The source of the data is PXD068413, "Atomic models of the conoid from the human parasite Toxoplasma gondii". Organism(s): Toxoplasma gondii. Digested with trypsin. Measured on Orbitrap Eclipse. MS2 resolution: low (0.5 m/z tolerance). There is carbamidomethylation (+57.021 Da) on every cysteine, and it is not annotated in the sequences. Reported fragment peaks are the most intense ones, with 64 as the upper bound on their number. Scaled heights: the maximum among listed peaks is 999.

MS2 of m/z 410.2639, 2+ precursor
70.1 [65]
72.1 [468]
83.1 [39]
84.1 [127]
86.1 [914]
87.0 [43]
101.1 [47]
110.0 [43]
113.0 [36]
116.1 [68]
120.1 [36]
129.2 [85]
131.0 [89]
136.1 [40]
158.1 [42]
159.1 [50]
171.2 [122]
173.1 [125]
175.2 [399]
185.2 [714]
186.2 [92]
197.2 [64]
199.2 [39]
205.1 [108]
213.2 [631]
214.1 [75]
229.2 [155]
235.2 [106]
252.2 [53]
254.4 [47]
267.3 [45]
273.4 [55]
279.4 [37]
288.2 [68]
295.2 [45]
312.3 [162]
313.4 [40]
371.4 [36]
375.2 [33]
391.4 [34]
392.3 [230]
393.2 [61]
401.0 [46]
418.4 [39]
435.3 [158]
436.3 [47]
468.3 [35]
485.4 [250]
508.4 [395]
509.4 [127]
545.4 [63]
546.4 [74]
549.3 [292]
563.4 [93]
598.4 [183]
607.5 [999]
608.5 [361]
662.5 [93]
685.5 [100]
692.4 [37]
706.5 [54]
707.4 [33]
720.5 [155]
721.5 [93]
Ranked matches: {"VLVVPHR": "95%"}
PTMs: none
Elemental formula: C38H66N12O8
Precursor error: +0.7 ppm
Matched intensity: 56%
Cleavages seen: 4 of 6
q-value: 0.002
Protein match: rRNA 2'-O-methyltransferase fibrillarin (TGME49_311430, A0A125YVR6)
Taxon: Toxoplasma gondii
Explained peaks: 607.5 [y5], 86.1 [imm(L/I)], 185.2 [a2], 213.2 [b2], 175.2 [y1], 508.4 [y4], 608.5 [y5 M+1], 392.3 [y3-NH3], 312.3 [y2 or b3], 720.5 [y6], 509.4 [y4 M+1], 721.5 [y6 M+1], 70.1 [imm(P)], 393.2 [y3-NH3 M+1], 110.0 [imm(H)]